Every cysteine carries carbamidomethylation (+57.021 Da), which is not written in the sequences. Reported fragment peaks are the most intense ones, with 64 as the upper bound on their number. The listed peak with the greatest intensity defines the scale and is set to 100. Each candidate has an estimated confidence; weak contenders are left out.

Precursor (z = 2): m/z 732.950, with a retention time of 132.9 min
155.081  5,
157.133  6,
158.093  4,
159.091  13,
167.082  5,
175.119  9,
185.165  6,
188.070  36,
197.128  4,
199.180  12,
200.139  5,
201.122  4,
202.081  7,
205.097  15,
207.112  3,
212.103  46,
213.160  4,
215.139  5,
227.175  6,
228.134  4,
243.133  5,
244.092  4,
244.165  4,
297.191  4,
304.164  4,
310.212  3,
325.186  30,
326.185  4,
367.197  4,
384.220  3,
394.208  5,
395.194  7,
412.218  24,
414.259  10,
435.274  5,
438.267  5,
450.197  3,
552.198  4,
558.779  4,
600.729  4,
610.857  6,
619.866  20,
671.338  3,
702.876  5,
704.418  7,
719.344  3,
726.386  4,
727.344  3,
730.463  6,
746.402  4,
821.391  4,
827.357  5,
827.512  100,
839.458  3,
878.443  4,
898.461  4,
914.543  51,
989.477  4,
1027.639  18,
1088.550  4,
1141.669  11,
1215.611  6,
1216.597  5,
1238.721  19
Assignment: ILPNLSPPVVFIR
Confidence: confident, 99%
Other contenders: none in contention
Modifications: none
Molecular formula: C71H117N17O16
Theoretical neutral mass: 1463.8864 Da
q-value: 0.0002
Organism: Aquifex aeolicus
Observed mass: 1463.885 Da
Peak identities:
m/z 175.119: y1
m/z 435.274: y3
m/z 730.463: y6
m/z 827.512: y7
m/z 414.259: y7++
m/z 914.543: y8
m/z 1027.639: y9
m/z 1141.669: y10
m/z 1238.721: y11
m/z 619.866: y11++
m/z 227.175: b2
m/z 438.267: b4
m/z 158.093: y1-NH3
m/z 610.857: y11-H2O++
m/z 199.180: a2
m/z 197.128: internal PV
m/z 200.139: internal NL-CO
m/z 201.122: internal LS
m/z 212.103: internal PN
m/z 228.134: internal NL
m/z 325.186: internal LPN
m/z 412.218: internal PNLS

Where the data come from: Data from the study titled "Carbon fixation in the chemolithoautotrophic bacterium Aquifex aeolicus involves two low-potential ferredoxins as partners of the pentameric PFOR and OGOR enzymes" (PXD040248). The sample was obtained from Aquifex aeolicus. Sample details: strain: VF5; material: cells; medium: SME mineral medium with H2/CO2 and thiosulfate; time: late exponential phase; extract: soluble fraction. The proteins had been digested by trypsin. Mass spectrometer: Q Exactive. Fragmentation method: HCD.